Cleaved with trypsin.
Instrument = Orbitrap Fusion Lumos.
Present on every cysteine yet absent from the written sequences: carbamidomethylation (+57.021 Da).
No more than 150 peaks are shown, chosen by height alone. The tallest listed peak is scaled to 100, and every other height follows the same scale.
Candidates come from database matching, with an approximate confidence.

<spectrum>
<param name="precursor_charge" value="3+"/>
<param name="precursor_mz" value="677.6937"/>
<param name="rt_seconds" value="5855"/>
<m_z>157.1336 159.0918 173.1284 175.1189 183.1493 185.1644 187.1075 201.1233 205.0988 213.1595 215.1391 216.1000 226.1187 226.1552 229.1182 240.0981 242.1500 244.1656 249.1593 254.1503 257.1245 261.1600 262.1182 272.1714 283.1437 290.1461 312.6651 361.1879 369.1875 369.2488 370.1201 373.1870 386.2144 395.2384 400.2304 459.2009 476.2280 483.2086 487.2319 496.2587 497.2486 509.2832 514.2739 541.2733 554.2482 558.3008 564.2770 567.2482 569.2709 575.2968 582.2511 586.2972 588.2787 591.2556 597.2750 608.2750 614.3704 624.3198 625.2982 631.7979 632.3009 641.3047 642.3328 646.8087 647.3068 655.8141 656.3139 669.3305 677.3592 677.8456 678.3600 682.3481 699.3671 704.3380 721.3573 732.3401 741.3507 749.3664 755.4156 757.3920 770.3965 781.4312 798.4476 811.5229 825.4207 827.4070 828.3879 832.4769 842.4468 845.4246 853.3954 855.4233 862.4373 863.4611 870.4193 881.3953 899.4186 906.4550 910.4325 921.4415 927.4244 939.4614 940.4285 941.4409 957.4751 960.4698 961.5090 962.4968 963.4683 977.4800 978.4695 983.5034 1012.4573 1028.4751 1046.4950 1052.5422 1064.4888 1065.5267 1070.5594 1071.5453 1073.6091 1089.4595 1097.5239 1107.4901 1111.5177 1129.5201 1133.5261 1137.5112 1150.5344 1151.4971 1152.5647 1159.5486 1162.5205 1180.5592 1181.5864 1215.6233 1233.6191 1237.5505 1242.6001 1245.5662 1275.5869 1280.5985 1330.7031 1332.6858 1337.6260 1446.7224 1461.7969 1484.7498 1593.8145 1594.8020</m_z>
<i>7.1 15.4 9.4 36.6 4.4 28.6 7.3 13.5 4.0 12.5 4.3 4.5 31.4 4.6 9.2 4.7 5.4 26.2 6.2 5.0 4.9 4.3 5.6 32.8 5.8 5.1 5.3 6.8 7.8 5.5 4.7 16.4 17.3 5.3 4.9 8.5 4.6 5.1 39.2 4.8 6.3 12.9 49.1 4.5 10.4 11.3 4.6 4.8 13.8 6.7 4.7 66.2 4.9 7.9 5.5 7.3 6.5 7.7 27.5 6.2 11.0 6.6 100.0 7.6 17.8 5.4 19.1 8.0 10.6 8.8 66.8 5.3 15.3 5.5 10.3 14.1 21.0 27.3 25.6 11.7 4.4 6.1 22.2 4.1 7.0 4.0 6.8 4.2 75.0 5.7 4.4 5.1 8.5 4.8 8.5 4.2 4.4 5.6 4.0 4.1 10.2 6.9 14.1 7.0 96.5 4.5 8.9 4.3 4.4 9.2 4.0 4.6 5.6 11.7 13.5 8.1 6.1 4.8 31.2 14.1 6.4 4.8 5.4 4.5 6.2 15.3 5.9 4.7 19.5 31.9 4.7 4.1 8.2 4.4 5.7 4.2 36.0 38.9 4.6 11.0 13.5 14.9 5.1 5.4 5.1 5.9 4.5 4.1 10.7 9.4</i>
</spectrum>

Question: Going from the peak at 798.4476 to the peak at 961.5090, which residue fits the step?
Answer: The separation is 163.0614, consistent with tyrosine (Y) at residue mass 163.0633.

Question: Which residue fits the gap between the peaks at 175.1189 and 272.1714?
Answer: gap=97.0525; residue=proline (P); residue mass=97.0528

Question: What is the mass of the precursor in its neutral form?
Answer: Evaluating 3 × (m/z − 1.00728) gives 2030.059 Da.

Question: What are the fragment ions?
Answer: [(173.1284, "int SL-CO"), (175.1189, "y1"), (185.1644, "a2"), (201.1233, "int SL"), (213.1595, "b2"), (226.1187, "int PQ"), (229.1182, "int LD"), (242.1500, "int LQ"), (257.1245, "int QQ"), (262.1182, "int FN"), (272.1714, "y2"), (361.1879, "int FNV"), (369.1875, "y3-NH3"), (373.1870, "int PQF"), (386.2144, "y3"), (487.2319, "int PQFN"), (496.2587, "y4-H2O"), (497.2486, "y4-NH3"), (514.2739, "y4"), (586.2972, "int PQFNV"), (625.2982, "y5-NH3"), (642.3328, "y5"), (682.3481, "b6-NH3"), (749.3664, "int PQFNVY"), (755.4156, "y6"), (781.4312, "b7-NH3"), (798.4476, "b7"), (825.4207, "y7-NH3"), (842.4468, "y7"), (939.4614, "y8-H2O"), (957.4751, "y8"), (961.5090, "b8"), (1052.5422, "y9-H2O"), (1070.5594, "y9"), (1233.6191, "y10"), (1332.6858, "y11"), (1446.7224, "y12"), (1593.8145, "y13")]

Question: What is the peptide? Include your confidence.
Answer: VLPQFNVYLDSLQQNPR
Estimated confidence: confident
Runners-up: n/a

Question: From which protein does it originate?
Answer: Uncharacterized protein (g.17160, A0A1B6FQJ2, Cuerna arida), residues 80 to 96 (not unique: other genes encoding it, 1).

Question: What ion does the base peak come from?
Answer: The peak at m/z 642.3328 comes from y5, that is, the last 5 residues (QQNPR), charge 1+.